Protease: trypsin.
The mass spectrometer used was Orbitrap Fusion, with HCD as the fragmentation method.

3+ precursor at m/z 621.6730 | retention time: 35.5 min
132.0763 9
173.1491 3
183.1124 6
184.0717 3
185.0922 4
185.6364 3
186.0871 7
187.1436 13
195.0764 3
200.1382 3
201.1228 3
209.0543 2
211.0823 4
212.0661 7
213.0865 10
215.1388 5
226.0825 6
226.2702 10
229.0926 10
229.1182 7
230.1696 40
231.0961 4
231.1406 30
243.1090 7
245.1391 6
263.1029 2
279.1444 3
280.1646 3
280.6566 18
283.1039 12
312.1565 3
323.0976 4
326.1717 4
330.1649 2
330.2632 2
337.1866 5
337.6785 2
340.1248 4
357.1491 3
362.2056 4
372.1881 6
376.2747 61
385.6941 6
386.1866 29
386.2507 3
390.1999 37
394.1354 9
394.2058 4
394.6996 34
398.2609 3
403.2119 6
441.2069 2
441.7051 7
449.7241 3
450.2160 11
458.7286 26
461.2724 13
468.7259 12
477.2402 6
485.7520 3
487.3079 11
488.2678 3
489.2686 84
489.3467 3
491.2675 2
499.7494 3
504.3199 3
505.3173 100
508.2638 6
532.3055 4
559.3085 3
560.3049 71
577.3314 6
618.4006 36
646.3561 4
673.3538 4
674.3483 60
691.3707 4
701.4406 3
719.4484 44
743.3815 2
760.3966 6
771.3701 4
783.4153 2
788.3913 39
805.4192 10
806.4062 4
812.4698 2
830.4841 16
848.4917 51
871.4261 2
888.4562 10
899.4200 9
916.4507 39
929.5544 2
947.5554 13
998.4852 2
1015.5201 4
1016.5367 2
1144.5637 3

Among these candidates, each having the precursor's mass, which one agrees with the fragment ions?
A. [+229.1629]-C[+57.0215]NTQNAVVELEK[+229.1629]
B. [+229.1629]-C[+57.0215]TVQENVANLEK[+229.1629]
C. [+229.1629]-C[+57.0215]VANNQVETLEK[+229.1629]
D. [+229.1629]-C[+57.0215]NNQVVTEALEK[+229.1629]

Chosen: C ([+229.1629]-C[+57.0215]VANNQVETLEK[+229.1629]).

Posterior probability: 99%
Peak assignments: 186.09 [AN internal], 187.14 [TL-CO internal], 201.12 [VE-CO internal], 213.09 [ET-H2O internal], 215.14 [TL internal], 229.09 [NN internal], 229.12 [VE internal], 230.17 [tag ion], 231.10 [ET internal], 243.11 [NQ internal], 312.16 [VET-H2O internal], 330.16 [VET internal], 357.15 [NNQ internal], 362.21 [a1], 376.27 [y1], 390.20 [b1], 461.27 [a2], 487.31 [y2-H2O], 489.27 [b2], 505.32 [y2], 532.31 [a3], 560.30 [b3], 618.40 [y3], 646.36 [a4], 674.35 [b4], 701.44 [y4-H2O], 719.45 [y4], 760.40 [a5], 771.37 [b5-NH3], 788.39 [b5], 830.48 [y5-H2O], 848.49 [y5], 888.46 [a6], 899.42 [b6-NH3], 916.45 [b6], 929.55 [y6-H2O], 947.56 [y6], 998.49 [b7-NH3], 1015.52 [b7], 1144.56 [b8]